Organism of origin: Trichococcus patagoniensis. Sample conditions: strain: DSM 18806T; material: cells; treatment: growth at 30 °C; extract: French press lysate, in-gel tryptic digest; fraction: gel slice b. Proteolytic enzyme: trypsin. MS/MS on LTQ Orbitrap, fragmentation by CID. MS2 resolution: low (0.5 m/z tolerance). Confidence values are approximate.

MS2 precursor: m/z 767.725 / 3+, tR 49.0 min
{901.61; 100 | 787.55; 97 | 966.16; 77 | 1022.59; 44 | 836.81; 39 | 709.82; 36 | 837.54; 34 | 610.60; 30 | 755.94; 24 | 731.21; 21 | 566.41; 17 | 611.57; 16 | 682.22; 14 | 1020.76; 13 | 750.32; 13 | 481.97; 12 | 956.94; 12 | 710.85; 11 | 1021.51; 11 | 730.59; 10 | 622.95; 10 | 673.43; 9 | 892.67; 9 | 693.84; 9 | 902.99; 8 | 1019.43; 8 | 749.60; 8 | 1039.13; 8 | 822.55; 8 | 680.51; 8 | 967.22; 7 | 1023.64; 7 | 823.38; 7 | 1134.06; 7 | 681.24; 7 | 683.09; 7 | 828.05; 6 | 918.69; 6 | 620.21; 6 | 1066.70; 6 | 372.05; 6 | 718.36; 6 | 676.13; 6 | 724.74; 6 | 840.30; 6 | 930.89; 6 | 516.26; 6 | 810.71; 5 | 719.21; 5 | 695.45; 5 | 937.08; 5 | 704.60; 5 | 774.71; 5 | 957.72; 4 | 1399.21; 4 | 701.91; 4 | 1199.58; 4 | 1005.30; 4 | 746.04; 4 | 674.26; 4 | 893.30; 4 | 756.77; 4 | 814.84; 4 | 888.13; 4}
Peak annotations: {"y9^2": 566.41, "y10^2": 622.95, "y11^2": 673.43, "y17^3": 682.22, "b12^2": 693.84, "y12^2": 731.21, "y13^2": 787.55, "y14^2 or b14^2": 836.81, "y15^2": 901.61, "y16-18^2": 956.94, "y16^2": 966.16, "y17^2": 1022.59}
Sequences that fit: {"EQLEEVLDTLTDREENVLR": "99%"}
Modifications: none | Monoisotopic mass: 2300.1496 Da | Share of listed intensity explained: 50% | Backbone bonds with an ion: 9 of 18 | From protein: RNA polymerase sigma factor SigA (sigA, A0A2T5ILM1) | Measured neutral mass: 2300.153 Da